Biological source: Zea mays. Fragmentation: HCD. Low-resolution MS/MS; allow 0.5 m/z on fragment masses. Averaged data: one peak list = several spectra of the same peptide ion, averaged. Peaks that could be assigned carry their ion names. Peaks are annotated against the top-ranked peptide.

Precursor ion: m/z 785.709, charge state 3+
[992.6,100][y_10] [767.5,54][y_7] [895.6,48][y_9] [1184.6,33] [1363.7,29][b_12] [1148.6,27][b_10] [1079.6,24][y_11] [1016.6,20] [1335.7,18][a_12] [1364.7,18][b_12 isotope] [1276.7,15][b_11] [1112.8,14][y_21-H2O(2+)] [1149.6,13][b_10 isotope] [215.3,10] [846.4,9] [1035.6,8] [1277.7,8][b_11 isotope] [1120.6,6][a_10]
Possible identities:
#1 IFDTTLRDGEQSPGATMTSAEK [low, 60%]
#2 something else [low, 40%]